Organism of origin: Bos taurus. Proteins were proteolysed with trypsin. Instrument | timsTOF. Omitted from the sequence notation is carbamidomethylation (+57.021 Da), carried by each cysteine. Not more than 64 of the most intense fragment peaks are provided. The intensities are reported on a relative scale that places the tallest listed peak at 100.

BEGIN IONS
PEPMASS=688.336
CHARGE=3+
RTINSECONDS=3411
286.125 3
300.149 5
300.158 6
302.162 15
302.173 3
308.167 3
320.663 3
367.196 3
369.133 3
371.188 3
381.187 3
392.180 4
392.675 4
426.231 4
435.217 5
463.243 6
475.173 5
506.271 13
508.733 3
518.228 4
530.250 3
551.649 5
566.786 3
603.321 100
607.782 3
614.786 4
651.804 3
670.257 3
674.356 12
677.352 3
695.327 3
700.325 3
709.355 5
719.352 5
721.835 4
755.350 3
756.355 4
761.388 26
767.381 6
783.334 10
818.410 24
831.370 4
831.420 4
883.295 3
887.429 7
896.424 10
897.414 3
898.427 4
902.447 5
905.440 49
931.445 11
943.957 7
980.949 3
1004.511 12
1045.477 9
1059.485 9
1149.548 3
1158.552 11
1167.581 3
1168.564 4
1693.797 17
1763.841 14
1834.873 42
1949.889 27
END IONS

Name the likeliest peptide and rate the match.
LDAAM[+15.9949]AGHIYVSGSAPSFPR, almost certain

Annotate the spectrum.
506.271 [y4]; 603.321 [y5]; 302.162 [y5++]; 674.356 [y6]; 761.388 [y7]; 818.410 [y8]; 905.440 [y9]; 1004.511 [y10]; 1167.581 [y11]; 709.355 [y13++]; 1763.841 [y17]; 1834.873 [y18]; 1949.889 [y19]; 300.158 [b3]; 371.188 [b4]; 518.228 [b5]; 783.334 [b8]; 392.180 [b8++]; 896.424 [b9]; 1059.485 [b10]; 530.250 [b10++]; 1158.552 [b11]; 651.804 [b13++]; 695.327 [b14++]; 887.429 [y9-H2O]; 1149.548 [y11-H2O]; 721.835 [b15-H2O++]; 755.350 [a8]; 308.167 [int GHI]

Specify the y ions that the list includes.
y4, y5, y6, y7, y8, y9, y10, y11, y13, y17, y18 and y19.

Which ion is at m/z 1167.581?
m/z 1167.581 represents y11, namely the last 11 residues (YVSGSAPSFPR), charge 1+.

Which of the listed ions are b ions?
b3, b4, b5, b8, b9, b10, b11, b13 and b14.

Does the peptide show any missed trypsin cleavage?
No.